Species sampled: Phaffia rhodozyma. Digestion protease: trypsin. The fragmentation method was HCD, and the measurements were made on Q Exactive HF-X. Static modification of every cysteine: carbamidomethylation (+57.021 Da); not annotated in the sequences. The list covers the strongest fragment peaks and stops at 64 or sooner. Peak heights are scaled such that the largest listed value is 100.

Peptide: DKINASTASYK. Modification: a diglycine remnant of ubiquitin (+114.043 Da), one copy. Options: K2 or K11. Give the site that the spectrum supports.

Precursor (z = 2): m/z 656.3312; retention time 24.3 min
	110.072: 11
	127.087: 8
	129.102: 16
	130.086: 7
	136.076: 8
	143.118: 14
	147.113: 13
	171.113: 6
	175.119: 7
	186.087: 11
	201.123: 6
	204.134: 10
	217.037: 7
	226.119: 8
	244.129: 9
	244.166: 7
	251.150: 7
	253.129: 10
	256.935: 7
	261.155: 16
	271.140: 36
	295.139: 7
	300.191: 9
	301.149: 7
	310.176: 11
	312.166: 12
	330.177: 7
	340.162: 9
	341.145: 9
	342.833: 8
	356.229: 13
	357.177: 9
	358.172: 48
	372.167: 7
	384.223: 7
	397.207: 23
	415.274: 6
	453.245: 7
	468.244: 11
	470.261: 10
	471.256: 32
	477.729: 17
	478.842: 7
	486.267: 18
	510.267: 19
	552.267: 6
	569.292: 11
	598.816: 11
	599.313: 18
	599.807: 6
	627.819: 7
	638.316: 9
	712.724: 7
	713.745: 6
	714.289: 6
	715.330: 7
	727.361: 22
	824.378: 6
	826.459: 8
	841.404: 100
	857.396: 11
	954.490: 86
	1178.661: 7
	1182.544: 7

b2 at 358.172, y3 at 397.207 and y9 at 954.490 will fit K2 but will not fit K11. The site is K2, that is, DK[+114.0429]INASTASYK.

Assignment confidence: 0.99
Labelled peaks: 129.102 y1-H2O, 130.086 y1-NH3, 136.076 imm. Y, 147.113 y1, 186.087 NA internal, 310.176 y2, 330.177 a2, 340.162 b2-H2O, 341.145 b2-NH3, 356.229 K[+114.0429]I internal, 358.172 b2, 397.207 y3, 453.245 b3-H2O, 468.244 y4, 471.256 b3, 552.267 y5-NH3, 569.292 y5, 598.816 y10²⁺, 727.361 y7, 824.378 y8-NH3, 841.404 y8, 954.490 y9